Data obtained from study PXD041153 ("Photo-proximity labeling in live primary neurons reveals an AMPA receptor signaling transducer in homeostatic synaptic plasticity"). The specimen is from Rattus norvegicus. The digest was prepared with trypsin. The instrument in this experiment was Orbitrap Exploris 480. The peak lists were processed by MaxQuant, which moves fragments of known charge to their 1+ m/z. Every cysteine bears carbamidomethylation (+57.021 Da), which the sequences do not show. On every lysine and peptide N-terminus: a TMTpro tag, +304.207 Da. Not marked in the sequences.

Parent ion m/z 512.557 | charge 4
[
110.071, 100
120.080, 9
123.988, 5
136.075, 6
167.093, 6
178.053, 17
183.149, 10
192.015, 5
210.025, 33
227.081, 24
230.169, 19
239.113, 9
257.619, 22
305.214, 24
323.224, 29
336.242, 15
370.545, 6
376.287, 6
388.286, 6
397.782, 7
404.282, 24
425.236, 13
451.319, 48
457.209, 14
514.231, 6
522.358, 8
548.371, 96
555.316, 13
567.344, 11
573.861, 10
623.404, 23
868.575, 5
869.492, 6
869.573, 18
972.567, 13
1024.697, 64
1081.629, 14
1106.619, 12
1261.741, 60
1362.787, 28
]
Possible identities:
1. VYFKDTHPK, probability 0.99
Molecular formula: C78[13C]21H154N16[15N]6O23
Calculated monoisotopic mass: 2046.2084 Da
Share of listed intensity explained: 51%
Bonds covered: 7 of 8
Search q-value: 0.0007
Order taken from the database: F3-K4
Identified fragments:
Imm-H 110.071
Imm-F 120.080
Imm-Y 136.075
int. TH 239.113
whole tag 305.214
a1 376.287
b1 404.282
y1 451.319
y2 548.371
b2 567.344
b4++ 573.861
b5 1261.741
b6 1362.787